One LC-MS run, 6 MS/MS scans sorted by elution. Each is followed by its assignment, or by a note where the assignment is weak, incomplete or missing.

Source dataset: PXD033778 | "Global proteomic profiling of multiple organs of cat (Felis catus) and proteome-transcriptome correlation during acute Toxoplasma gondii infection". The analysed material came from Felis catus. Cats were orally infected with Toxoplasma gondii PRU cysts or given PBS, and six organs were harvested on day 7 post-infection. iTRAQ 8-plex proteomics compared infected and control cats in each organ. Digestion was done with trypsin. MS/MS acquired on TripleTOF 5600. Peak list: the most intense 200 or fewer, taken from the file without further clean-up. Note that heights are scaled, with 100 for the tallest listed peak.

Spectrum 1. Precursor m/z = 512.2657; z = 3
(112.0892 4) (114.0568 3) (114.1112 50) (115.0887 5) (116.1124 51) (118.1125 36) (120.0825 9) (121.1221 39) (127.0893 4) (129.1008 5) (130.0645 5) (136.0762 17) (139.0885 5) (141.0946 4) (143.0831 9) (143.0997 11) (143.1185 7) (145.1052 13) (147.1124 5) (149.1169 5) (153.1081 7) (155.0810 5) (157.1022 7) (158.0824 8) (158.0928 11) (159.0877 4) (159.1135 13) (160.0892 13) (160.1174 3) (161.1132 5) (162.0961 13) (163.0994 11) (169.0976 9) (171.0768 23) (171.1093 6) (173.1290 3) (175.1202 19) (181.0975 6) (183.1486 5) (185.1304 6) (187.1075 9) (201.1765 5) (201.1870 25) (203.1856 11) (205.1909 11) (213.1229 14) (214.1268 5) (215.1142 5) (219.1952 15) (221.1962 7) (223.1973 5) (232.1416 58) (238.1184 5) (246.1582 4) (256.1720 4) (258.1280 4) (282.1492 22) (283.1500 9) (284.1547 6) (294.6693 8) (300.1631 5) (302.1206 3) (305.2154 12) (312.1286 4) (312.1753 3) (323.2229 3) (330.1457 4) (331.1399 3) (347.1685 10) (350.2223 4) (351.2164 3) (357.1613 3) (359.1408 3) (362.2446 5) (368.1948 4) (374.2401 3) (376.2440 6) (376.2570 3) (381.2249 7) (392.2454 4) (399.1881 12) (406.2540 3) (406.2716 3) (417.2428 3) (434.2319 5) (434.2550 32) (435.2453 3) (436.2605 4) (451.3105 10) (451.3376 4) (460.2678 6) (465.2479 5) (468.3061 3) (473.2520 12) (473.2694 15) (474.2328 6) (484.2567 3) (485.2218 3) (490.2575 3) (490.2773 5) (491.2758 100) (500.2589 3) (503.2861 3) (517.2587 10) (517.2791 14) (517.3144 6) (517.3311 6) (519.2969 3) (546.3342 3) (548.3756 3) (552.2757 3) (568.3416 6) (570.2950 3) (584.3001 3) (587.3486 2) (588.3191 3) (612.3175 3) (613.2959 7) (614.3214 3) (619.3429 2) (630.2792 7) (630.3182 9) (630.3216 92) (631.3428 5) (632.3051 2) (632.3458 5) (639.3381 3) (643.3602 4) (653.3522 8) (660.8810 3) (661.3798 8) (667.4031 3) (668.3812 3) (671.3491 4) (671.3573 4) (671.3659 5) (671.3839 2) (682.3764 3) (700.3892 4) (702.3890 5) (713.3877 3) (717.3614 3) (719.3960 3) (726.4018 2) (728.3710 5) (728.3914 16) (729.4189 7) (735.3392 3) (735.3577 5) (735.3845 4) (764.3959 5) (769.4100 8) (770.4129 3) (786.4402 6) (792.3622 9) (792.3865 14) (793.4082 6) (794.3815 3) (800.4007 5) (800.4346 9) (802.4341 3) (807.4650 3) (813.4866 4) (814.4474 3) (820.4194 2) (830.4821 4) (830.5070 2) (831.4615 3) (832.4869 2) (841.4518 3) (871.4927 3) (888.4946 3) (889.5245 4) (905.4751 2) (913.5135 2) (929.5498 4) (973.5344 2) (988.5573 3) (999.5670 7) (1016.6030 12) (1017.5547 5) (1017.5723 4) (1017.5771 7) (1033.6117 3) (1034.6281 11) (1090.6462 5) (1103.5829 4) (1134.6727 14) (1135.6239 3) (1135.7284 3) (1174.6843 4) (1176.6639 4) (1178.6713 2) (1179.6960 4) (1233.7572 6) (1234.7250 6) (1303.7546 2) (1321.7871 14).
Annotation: 175.1202: y1, 246.1582: y2, 181.0975: y3²⁺, 517.2791: y4, 588.3191: y5, 294.6693: y5²⁺, 717.3614: y6, 392.2454: b1, 158.0928: y1-NH3, 500.2589: y4-NH3, 800.4346: b6-H2O, 305.2154: tag ion, 114.1112: reporter ion, 116.1124: reporter ion, 118.1125: reporter ion, 121.1221: reporter ion
Candidate: [iTRAQ8plex]-SNGASPEARDAR
Chance of being right: 40%
Other possibilities: [iTRAQ8plex]-EGEDGYEK[iTRAQ8plex] - 5%
More than one peptide fits the precursor and some of the fragments.

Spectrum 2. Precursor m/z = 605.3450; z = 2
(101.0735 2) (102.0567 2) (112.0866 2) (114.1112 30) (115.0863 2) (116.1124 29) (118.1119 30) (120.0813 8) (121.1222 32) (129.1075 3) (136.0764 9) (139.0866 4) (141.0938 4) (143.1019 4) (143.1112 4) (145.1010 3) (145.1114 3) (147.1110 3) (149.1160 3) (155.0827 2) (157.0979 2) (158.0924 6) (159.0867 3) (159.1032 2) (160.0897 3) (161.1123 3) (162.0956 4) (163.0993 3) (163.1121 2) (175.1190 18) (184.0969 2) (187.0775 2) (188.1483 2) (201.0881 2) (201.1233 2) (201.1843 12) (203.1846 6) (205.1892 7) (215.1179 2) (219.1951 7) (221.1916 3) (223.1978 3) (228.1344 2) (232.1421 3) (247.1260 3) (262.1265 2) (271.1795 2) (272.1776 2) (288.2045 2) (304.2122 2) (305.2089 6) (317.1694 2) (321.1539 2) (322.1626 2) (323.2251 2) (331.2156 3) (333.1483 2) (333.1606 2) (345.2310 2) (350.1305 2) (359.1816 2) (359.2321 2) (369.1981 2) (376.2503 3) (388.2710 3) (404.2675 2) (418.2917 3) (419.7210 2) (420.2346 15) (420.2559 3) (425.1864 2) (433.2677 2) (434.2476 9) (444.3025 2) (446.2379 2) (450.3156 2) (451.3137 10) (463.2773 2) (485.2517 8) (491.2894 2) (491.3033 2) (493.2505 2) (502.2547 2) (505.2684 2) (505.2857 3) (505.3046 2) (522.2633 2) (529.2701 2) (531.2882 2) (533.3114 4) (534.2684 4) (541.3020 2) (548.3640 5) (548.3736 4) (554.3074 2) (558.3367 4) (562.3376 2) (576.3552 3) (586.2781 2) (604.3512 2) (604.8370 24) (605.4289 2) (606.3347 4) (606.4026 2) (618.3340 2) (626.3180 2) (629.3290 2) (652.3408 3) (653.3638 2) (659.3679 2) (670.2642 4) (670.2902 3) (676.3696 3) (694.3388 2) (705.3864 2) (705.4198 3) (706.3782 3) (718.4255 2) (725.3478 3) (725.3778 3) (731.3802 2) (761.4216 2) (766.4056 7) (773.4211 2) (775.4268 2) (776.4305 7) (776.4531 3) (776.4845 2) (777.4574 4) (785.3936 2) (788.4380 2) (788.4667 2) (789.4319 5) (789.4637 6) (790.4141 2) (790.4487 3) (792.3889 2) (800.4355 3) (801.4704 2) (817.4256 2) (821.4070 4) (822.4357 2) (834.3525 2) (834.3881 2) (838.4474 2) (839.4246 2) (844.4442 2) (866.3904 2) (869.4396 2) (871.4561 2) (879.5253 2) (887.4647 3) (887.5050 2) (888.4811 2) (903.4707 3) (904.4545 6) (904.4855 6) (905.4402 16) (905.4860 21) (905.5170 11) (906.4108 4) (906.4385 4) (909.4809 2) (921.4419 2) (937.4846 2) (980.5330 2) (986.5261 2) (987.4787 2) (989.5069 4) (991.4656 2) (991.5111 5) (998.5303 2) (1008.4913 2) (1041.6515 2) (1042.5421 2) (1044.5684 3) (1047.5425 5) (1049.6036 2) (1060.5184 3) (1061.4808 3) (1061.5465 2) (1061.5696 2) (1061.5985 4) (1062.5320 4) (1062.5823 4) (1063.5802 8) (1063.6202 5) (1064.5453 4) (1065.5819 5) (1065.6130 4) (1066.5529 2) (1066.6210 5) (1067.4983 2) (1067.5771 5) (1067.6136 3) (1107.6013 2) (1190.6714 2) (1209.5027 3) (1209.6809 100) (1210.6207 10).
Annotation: 175.1190: y1, 232.1421: y2, 558.3367: y5, 776.4305: y7, 434.2476: b1, 505.2857: b2, 766.4056: b4, 158.0924: y1-NH3, 215.1179: y2-NH3, 541.3020: y5-NH3, 112.0866: immonium R-NH3, 114.1112: reporter ion, 116.1124: reporter ion, 118.1119: reporter ion, 121.1222: reporter ion
Candidate: [iTRAQ8plex]-EAFNIVGR
Chance of being right: 75%

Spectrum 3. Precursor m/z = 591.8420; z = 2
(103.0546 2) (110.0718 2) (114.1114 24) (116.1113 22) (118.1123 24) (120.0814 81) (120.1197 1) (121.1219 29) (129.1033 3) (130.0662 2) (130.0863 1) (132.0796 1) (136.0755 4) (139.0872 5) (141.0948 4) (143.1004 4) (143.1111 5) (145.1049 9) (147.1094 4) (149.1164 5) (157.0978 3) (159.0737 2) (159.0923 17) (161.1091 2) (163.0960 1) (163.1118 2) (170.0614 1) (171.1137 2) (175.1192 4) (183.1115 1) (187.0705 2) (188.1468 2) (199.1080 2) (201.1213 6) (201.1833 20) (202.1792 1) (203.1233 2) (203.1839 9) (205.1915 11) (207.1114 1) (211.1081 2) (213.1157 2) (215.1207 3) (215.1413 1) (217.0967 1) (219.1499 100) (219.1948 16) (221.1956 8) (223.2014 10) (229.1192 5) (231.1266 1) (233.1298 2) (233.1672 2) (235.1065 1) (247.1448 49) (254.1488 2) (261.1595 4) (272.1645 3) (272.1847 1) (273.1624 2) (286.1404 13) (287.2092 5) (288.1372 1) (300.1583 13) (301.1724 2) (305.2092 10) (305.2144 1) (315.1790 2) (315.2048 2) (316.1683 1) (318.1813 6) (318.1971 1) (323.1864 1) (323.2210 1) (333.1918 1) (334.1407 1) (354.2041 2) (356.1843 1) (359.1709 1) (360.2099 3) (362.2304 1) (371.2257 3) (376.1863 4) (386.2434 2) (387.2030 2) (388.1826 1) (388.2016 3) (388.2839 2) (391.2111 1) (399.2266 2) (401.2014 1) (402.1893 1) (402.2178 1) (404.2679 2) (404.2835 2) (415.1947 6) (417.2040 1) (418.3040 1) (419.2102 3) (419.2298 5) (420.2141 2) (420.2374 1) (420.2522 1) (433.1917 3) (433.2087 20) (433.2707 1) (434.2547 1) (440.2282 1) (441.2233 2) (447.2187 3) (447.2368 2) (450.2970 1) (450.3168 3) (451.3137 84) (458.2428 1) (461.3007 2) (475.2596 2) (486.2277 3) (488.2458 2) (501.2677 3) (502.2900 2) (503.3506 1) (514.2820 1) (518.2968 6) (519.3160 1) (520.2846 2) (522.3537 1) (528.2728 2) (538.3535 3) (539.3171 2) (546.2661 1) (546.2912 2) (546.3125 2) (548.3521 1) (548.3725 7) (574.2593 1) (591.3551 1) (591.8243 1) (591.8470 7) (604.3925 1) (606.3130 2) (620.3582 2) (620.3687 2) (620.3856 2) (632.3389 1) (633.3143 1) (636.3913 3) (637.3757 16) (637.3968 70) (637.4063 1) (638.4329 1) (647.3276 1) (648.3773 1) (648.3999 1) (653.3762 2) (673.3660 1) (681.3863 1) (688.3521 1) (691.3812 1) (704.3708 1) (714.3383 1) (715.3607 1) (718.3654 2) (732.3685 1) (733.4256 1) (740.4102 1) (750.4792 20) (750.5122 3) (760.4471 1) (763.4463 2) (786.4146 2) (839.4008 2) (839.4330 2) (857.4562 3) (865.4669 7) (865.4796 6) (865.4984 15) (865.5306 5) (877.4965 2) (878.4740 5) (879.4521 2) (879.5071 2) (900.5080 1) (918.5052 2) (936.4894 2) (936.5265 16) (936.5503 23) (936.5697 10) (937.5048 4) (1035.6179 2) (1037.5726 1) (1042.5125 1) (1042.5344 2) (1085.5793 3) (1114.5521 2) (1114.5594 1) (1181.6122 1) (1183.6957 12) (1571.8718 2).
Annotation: no ion series assigned
Candidate: none found

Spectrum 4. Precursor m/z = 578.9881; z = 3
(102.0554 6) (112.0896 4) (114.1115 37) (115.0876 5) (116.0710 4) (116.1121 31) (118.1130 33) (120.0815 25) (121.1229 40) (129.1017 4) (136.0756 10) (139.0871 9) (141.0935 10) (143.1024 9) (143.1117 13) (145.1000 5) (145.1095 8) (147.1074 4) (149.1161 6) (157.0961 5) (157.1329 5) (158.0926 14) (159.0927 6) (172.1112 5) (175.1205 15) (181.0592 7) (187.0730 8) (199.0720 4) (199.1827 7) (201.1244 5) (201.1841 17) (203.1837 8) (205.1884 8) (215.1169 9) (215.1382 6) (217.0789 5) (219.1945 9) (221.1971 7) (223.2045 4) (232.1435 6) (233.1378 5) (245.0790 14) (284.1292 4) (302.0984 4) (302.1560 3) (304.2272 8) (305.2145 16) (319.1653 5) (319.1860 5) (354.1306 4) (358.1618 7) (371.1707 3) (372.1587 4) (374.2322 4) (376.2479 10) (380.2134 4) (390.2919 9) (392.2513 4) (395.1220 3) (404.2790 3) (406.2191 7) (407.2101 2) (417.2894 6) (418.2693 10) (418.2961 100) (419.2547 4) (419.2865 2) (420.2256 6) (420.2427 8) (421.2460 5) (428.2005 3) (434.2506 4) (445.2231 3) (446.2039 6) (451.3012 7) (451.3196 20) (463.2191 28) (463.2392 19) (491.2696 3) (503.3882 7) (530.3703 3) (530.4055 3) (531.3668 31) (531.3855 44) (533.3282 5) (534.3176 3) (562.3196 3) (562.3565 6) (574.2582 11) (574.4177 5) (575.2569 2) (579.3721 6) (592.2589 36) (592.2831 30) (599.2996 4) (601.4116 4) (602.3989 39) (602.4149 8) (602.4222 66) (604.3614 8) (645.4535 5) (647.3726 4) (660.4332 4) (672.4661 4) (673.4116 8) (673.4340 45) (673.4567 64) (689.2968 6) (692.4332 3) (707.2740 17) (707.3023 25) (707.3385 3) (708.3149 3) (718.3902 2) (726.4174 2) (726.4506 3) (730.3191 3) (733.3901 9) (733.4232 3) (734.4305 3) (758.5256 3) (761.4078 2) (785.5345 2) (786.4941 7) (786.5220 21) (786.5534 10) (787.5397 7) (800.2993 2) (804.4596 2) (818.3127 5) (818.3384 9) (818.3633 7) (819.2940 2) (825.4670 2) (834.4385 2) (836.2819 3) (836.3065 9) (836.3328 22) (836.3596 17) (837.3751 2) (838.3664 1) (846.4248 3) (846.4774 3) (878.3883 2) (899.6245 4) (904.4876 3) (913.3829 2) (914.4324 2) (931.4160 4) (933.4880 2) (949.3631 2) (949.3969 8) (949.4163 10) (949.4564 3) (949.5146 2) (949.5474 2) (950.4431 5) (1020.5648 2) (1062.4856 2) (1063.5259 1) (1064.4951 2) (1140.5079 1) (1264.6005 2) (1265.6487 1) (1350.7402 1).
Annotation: no ion series assigned
Candidate: unknown

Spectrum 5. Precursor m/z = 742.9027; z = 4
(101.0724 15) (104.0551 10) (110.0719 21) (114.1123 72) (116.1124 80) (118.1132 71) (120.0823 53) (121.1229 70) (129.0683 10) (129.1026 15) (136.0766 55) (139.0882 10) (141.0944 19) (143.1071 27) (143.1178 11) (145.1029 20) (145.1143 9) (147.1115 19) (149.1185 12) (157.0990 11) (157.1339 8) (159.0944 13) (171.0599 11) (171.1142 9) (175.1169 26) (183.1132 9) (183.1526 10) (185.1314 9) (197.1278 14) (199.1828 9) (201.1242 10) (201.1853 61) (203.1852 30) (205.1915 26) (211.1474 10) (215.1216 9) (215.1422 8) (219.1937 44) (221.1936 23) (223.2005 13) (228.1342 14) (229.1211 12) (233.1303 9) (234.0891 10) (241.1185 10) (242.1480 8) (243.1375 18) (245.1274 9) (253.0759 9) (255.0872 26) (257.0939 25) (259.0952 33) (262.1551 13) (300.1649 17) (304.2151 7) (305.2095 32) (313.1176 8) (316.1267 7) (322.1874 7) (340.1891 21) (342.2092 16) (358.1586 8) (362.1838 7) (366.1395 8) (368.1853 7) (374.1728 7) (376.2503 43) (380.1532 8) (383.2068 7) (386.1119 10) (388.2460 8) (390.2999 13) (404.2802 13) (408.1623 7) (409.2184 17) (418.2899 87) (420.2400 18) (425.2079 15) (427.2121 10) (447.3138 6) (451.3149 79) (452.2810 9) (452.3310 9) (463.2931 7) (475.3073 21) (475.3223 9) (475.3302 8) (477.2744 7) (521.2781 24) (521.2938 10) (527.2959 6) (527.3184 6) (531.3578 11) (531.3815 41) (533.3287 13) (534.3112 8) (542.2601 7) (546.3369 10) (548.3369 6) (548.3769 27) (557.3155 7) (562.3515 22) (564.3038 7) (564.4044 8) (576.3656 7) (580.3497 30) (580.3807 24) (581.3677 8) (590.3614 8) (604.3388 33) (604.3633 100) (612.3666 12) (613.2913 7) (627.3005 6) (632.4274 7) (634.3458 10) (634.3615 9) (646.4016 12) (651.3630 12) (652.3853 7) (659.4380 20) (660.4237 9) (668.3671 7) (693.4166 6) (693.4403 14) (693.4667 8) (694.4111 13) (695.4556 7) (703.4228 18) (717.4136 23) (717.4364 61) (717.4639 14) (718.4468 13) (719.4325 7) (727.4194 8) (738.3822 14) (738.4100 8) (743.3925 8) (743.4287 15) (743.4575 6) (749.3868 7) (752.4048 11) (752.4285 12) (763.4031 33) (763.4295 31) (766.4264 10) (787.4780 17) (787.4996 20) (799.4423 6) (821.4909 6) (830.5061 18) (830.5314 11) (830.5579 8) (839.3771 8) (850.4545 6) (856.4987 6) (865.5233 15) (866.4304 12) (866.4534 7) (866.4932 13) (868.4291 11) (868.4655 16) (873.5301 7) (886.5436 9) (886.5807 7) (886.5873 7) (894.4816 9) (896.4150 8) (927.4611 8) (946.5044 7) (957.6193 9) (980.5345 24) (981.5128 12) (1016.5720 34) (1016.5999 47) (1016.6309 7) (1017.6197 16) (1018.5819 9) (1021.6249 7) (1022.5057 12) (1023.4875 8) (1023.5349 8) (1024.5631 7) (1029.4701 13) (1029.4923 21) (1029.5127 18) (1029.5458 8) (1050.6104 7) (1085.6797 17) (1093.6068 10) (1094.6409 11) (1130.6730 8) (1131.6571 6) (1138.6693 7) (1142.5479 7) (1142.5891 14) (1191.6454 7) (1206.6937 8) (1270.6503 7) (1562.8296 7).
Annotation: no ion series assigned
Candidate: no peptide assigned

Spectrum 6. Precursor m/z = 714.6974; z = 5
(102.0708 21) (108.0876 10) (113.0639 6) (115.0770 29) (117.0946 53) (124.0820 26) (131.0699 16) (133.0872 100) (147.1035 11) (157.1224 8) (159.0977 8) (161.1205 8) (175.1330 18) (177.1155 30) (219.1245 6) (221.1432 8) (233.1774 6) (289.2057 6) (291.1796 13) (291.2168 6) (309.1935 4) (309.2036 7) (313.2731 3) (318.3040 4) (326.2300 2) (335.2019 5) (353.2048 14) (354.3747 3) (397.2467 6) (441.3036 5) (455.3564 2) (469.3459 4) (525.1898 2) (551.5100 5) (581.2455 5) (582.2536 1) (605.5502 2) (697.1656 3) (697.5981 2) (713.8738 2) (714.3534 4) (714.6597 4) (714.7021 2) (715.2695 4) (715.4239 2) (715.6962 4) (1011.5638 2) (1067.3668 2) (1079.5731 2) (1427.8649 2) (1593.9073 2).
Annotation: no ion series assigned
Candidate: unidentified